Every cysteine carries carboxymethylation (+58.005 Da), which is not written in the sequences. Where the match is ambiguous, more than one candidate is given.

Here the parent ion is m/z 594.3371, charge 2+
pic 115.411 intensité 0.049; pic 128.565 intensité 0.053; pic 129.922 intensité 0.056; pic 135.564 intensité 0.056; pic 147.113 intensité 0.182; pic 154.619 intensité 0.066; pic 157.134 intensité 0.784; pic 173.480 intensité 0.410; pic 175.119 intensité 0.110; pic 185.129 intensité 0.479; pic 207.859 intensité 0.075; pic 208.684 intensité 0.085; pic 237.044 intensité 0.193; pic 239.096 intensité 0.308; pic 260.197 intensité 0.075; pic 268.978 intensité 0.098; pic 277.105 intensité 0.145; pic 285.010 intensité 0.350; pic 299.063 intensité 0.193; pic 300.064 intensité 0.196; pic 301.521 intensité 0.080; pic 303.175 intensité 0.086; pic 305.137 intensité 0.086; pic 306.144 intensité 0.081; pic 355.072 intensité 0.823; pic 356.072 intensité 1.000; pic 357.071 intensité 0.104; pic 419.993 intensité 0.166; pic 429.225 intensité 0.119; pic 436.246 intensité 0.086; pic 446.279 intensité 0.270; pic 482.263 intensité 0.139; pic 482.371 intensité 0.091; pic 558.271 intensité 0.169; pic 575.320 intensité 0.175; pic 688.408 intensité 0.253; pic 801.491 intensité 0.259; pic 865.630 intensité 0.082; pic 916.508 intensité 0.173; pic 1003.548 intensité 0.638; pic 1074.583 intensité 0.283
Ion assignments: 147.11: y1 | 157.13: a2 | 185.13: b2 | 260.20: y2 | 446.28: y3 | 482.26: b5-18 | 575.32: y4 | 688.41: y5 | 801.49: y6 | 916.51: y7 | 1003.55: y8 | 1074.58: y9
Best hit: LASDLLEWIK
ID confidence: confident, 99%
Calculated mass: 1186.6598 Da; Mass error: -0.1 ppm; Bonds covered: 9 of 9; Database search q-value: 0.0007; Organism: Mytilus edulis; Neutral mass: 1186.660 Da

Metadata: The analysed material came from Mytilus edulis. Digestion: trypsin. What were the spectra measured on? Orbitrap Fusion.